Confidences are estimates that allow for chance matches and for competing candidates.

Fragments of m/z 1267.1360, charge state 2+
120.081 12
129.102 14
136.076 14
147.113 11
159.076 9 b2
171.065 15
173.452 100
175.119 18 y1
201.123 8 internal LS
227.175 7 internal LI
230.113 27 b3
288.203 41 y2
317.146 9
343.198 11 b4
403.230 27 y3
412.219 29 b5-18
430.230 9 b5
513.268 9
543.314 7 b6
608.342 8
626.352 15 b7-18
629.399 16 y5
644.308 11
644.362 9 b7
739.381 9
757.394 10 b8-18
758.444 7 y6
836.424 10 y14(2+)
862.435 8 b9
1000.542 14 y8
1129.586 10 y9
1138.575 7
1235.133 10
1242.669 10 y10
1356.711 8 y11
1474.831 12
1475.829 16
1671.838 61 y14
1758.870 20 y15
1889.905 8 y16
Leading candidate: SAALSLTMSPSMNLENQELIDLR
Certainty: 0.99
Alternatives: none found
Chemical formula: C106H181N29O38S2
Matched intensity: 61%
Precursor neutral mass: 2532.257 Da
Stretches of unproven order: S1-A2, P10-M12, N16-Q17

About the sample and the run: Species listed for the study: Sulfurospirillum multivorans and Sulfurospirillum cavolei NBRC 109482. The sample: material: cells; extract: crude extract, short SDS gel cleanup. The sample was digested using trypsin. The peptide ions were fragmented by HCD; the mass spectrometer was Orbitrap Fusion.